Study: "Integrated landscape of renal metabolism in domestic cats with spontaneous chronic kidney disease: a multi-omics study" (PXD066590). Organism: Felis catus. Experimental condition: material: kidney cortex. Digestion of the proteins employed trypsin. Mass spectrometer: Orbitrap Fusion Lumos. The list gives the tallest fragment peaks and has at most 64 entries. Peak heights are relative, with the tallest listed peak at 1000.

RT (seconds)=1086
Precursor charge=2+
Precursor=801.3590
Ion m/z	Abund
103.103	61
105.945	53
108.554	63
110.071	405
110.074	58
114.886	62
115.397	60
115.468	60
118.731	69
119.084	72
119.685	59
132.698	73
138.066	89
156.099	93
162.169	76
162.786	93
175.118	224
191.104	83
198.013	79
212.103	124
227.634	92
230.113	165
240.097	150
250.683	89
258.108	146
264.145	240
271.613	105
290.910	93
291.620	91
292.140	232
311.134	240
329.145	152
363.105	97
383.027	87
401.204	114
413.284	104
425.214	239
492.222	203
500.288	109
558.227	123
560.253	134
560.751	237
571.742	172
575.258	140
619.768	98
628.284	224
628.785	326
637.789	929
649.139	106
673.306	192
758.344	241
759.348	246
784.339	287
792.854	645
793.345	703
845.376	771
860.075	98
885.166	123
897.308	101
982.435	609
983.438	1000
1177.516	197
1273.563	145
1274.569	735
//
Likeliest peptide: QEAPGHHSGFEYSR
Confidence: confident, 99%
Close rivals: n/a
PTMs: none
Elemental formula: C69H96N22O23
Monoisotopic mass: 1600.7019 Da
Explained intensity: 33%
Backbone bonds with an ion: 8 of 13
Source protein: Cystathionine gamma-lyase (CTH, A0ABI7Y2U1)
Species: Felis catus
Precursor neutral mass: 1600.703 Da
Annotated peaks: {"175.12": "y1", "425.21": "y3", "758.34": "y6", "845.38": "y7", "982.44": "y8", "560.25": "y9^2", "1273.56": "y11", "258.11": "b2", "329.15": "b3", "628.28": "y11-H2O^2", "240.10": "b2-H2O", "311.13": "b3-H2O", "230.11": "a2", "292.14": "internal-PGH", "110.07": "immonium H", "628.79": "y11-H2O^2 13C"}